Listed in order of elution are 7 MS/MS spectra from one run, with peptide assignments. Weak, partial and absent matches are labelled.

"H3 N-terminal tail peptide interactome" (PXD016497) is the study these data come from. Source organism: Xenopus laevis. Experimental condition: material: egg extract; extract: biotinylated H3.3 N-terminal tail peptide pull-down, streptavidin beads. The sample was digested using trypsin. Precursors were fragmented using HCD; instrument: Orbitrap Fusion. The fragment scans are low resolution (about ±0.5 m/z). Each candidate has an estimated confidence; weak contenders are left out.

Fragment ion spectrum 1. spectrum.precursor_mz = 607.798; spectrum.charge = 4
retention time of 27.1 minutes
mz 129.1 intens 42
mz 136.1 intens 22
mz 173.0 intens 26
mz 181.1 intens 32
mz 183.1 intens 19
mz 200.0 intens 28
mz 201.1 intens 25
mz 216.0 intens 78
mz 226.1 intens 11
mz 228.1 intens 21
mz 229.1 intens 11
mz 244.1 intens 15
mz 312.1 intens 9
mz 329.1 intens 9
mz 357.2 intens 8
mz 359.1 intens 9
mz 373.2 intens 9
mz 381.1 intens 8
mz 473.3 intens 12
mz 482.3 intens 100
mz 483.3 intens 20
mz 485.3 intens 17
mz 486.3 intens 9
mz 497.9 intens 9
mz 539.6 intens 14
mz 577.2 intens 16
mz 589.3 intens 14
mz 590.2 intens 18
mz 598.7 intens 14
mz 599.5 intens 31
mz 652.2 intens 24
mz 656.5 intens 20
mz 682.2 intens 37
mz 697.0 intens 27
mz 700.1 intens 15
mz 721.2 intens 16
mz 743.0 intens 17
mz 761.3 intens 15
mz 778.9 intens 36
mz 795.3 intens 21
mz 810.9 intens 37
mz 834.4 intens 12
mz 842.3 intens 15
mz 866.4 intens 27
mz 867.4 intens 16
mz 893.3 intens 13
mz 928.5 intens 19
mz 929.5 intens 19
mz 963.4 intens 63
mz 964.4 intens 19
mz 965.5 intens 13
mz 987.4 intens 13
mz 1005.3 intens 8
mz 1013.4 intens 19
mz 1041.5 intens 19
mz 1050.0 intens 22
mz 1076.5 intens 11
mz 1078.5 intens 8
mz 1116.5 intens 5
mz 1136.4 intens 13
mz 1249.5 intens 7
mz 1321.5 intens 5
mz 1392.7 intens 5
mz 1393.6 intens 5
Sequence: SQINEGDYKANEDPAIYRSEK picked at isotope +1
Confidence: strong, 85%
Lower-ranked matches: none in contention
Modified residues: none
Peak annotations: 129.1 y1-H2O, 136.1 immonium Y, 216.0 b2, 312.1 b3-NH3, 329.1 b3, 482.3 y8++, 652.2 y11-H2O++, 682.2 y5, 697.0 y12++, 761.3 y13++ or b20+++, 795.3 y6, 842.3 y14++, 866.4 y7, 867.4 y7 13C, 928.5 y16++, 963.4 y8, 964.4 y8 13C, 1050.0 y18++, 1076.5 b19++, 1078.5 y9, 1321.5 y11, 1392.7 y12, 1393.6 y12 13C

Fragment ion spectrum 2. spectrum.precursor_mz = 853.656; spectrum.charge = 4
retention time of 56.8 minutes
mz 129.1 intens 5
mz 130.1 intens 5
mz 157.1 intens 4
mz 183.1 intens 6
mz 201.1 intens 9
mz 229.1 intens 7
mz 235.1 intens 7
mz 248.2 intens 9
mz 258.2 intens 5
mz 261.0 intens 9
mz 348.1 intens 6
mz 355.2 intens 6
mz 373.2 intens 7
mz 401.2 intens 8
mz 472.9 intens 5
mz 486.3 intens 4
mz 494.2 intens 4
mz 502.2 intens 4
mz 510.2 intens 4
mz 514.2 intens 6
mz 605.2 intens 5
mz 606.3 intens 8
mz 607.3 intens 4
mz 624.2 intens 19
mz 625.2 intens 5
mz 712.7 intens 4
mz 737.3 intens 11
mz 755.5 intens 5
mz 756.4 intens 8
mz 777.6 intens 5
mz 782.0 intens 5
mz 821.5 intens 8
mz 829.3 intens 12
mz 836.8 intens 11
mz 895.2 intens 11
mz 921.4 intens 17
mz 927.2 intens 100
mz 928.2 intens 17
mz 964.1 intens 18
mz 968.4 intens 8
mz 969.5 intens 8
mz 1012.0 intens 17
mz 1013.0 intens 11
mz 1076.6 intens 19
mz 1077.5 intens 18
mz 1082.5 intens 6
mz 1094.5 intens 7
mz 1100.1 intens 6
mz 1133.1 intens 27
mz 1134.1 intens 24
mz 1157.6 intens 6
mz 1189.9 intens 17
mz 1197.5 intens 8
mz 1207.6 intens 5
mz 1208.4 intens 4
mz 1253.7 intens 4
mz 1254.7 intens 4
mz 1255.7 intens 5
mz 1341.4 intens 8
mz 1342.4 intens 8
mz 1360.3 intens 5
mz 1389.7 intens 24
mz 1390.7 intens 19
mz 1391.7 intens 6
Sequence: LDGSMEPSSEILESSSHDRQVGAQTYSATVTK picked at isotope +1
Confidence: strong, 90%
Lower-ranked matches: none in contention
Modified residues: none
Peak annotations: 129.1 y1-H2O, 201.1 a2, 229.1 b2, 248.2 y2, 258.2 a3, 355.2 b4-H2O, 373.2 b4, 486.3 b5-H2O, 606.3 y6, 607.3 y6 13C, 755.5 y14++, 836.8 y23+++, 927.2 y26+++, 968.4 y18++, 1012.0 y19++, 1076.6 y20++, 1133.1 y21++, 1189.9 y22++, 1341.4 y25++, 1389.7 y26++

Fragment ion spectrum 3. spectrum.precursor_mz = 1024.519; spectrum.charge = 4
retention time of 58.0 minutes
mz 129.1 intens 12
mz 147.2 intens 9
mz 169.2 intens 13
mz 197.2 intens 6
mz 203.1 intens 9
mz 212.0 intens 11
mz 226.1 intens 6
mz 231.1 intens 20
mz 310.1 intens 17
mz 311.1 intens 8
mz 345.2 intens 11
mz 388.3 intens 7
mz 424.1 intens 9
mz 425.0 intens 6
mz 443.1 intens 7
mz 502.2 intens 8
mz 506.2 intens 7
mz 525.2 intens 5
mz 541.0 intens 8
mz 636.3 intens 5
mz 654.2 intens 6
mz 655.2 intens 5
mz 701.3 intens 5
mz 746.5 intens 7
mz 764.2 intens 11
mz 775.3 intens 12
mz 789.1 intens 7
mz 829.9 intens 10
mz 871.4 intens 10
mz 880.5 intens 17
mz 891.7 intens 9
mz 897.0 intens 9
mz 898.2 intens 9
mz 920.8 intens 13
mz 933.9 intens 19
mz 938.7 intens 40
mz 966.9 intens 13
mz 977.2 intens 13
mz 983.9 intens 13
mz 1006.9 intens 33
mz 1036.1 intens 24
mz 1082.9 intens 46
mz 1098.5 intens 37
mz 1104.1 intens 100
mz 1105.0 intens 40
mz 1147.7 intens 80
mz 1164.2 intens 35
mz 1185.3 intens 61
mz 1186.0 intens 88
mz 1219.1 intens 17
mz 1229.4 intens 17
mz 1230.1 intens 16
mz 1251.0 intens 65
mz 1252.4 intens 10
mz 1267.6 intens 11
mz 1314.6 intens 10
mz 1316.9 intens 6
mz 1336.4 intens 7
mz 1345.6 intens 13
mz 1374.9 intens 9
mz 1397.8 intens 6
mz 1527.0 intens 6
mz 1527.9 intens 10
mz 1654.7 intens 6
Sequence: TENPVLMGM(+15.99)SSQN(+0.98)GQLRGPLKPSAGPGGGGTQTQQINQLK picked at isotope +1
Confidence: very weak, 35%
Lower-ranked matches: TENPVLMGM(+15.99)SSQNGQLRGPLKPSAGPGGGGTQTQQINQLK picked at isotope +2, very weak, 20%; TENPVLM(+15.99)GMSSQNGQLRGPLKPSAGPGGGGTQTQQINQLK picked at isotope +2, very weak, 15%
Peak annotations (best match): 129.1 y1-H2O, 147.2 y1, 203.1 a2, 231.1 b2, 345.2 b3, 388.3 y3, 424.1 b4-H2O, 502.2 y4, 636.3 b6-H2O, 654.2 b6, 764.2 y15++, 871.4 y7, 897.0 y27+++, 983.9 y20++, 1006.9 y30+++, 1104.1 y33+++, 1147.7 y34+++, 1185.3 y35+++, 1251.0 y37+++, 1252.4 y25++, 1527.0 y15, 1654.7 y17

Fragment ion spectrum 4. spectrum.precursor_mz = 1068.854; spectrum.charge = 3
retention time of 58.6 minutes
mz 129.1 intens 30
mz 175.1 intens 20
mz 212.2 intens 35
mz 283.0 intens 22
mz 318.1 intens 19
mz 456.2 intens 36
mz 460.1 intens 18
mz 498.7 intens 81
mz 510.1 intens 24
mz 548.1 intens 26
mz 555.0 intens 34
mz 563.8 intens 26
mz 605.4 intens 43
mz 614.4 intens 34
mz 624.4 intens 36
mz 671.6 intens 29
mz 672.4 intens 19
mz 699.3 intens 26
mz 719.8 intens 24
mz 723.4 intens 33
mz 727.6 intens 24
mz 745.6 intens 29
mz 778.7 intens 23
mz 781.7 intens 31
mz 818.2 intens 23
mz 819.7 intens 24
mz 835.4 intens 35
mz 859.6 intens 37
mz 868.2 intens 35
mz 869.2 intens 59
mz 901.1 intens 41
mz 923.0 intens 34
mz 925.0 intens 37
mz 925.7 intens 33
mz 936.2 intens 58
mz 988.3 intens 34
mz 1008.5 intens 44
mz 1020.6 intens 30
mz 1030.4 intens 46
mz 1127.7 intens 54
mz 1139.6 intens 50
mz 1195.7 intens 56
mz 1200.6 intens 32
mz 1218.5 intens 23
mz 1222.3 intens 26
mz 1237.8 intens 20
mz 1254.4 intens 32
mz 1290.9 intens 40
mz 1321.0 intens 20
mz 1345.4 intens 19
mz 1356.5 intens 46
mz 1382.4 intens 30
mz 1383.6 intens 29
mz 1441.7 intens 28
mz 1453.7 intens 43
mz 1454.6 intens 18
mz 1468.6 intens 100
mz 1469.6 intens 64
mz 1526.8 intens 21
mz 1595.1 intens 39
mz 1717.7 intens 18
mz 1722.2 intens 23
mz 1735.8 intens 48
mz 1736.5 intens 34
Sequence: SVLRPAVTNGMTQLPNAAEDTTTTGEGTENK picked at isotope +1
Confidence: weak, 50%
Lower-ranked matches: SVLRPAVTN(+0.98)GMTQLPNAAEDTTTTGEGTENK, very weak, 35%
Protein: Lysine-specific demethylase (kdm3b.S, A0A1L8GUW7)
Peak annotations (best match): 129.1 y1-H2O, 456.2 b4, 498.7 b10++, 548.1 y5, 563.8 b11++, 614.4 b12++, 624.4 b6, 723.4 b7, 727.6 y14++, 818.2 y8-NH3, 819.7 y16++, 835.4 y8, 868.2 y17++, 925.0 y18++, 936.2 y9, 1290.9 y25++, 1382.4 y13, 1383.6 y13 13C, 1453.7 y14, 1454.6 y14 13C, 1468.6 b14, 1469.6 b14 13C, 1717.7 y17-H2O, 1735.8 y17

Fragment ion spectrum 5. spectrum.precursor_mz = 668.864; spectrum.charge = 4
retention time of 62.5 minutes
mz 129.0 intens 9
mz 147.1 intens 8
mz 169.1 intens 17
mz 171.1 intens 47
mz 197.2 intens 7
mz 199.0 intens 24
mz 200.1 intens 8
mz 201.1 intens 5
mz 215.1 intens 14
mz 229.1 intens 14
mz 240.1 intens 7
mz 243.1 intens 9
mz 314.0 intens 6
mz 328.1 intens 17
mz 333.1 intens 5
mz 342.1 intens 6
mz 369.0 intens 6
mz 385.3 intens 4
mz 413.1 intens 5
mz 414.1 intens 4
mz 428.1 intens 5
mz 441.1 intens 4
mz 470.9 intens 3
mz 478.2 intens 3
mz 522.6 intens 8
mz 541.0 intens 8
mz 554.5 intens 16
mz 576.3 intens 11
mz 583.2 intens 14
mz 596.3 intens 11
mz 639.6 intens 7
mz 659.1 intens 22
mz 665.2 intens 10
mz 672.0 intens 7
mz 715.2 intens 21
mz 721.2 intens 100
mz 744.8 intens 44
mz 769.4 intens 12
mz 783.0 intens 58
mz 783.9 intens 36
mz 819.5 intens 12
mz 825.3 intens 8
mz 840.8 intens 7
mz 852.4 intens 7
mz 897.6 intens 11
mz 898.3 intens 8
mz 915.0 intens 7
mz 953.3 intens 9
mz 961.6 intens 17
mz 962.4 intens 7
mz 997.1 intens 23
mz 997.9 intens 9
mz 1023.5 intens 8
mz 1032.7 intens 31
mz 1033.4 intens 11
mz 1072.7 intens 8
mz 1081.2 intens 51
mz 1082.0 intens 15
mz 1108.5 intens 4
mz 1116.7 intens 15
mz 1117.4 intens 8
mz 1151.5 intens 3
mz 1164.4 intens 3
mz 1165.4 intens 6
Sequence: VVEIAPAAQLDPQ(+0.98)LRDRLTHDSVK
Confidence: weak, 55%
Lower-ranked matches: VVEIAPAAQ(+0.98)LDPQLRDRLTHDSVK, very weak, 30%
Protein: Pyruvate carboxylase (LOC108715122, A0A1L8GCZ4)
Peak annotations (best match): 129.0 y1-H2O, 147.1 y1, 171.1 a2, 199.0 b2, 229.1 y2-NH3, 328.1 b3, 333.1 y3, 441.1 b4, 478.2 y8++, 522.6 y13+++, 554.5 b11++, 665.2 y17+++, 715.2 b14-H2O++ or y19-H2O+++, 721.2 y19+++, 744.8 y20+++, 897.6 y15++, 961.6 y16++, 997.1 y17++, 1023.5 y18-H2O++, 1032.7 y18++, 1081.2 y19++, 1116.7 y20++

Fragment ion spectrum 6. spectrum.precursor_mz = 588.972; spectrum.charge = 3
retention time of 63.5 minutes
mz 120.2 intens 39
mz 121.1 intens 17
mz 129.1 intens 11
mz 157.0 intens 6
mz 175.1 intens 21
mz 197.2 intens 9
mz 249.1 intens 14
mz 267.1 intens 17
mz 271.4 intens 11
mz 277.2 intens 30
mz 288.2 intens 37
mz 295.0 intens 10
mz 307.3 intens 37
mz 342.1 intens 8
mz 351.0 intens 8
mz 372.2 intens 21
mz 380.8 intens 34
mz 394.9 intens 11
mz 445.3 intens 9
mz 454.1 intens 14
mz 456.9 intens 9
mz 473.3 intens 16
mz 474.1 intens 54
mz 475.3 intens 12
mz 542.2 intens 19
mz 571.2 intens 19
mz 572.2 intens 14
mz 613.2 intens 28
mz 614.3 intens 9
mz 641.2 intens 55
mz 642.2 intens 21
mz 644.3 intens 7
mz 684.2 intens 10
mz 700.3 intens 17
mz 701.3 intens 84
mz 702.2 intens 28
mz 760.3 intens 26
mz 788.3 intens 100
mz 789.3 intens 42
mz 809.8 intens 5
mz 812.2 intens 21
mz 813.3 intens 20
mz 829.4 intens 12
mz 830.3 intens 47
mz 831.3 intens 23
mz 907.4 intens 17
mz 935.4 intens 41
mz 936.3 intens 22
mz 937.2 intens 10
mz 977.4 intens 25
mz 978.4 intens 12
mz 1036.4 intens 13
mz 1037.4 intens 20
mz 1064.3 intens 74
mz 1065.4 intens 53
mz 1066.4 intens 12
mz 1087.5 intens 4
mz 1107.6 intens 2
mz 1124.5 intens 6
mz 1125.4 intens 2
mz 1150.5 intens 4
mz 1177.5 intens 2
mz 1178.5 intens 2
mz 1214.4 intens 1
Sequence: AGQREVFFELNGQ(+0.98)LR
Confidence: weak, 60%
Lower-ranked matches: AGQREVFFELN(+0.98)GQLR, weak, 40%
Peak annotations (best match): 129.1 b2 or b3++, 157.0 y1-H2O, 175.1 y1, 288.2 y2, 351.0 y6++, 394.9 b7++, 474.1 y4, 475.3 y4 13C, 542.2 b5, 571.2 y5-NH3, 613.2 a6, 641.2 b6, 642.2 b6 13C, 684.2 y6-NH3, 701.3 y6, 702.2 y6 13C, 788.3 b7, 789.3 b7 13C, 809.8 y13-H2O++, 830.3 y7, 831.3 y7 13C, 935.4 b8, 936.3 b8 13C, 977.4 y8, 978.4 y8 13C, 1064.3 b9, 1065.4 b9 13C, 1124.5 y9, 1125.4 y9 13C, 1177.5 b10

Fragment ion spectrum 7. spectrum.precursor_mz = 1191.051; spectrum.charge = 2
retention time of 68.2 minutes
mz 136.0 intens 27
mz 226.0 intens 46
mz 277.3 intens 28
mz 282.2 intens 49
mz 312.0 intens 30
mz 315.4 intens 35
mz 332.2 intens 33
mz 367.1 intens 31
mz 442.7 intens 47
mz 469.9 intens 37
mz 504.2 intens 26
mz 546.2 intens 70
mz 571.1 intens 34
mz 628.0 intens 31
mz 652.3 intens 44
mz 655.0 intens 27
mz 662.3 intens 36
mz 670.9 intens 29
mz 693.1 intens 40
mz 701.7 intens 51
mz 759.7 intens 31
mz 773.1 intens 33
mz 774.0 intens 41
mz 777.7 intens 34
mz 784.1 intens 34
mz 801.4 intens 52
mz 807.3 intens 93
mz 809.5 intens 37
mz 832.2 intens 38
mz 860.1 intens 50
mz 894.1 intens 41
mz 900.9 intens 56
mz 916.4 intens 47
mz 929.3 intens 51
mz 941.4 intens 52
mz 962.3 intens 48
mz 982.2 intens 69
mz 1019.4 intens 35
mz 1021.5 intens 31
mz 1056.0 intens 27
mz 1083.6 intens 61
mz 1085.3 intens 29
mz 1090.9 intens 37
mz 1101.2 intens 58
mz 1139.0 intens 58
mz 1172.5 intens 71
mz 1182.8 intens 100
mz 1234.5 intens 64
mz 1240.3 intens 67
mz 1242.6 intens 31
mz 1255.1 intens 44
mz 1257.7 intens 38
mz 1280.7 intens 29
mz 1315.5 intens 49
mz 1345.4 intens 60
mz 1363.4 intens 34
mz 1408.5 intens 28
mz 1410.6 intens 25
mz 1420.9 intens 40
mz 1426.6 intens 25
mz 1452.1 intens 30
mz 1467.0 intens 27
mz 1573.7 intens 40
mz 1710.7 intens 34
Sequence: NVNNEVHFFENNNFDTIANK picked at isotope +1
Confidence: very strong, 99%
Lower-ranked matches: none in contention
Modified residues: none
Peak annotations: 332.2 y3, 546.2 y5, 571.1 b5, 652.3 b6-H2O, 807.3 b7, 1408.5 y12-H2O, 1426.6 y12, 1573.7 y13, 1710.7 y14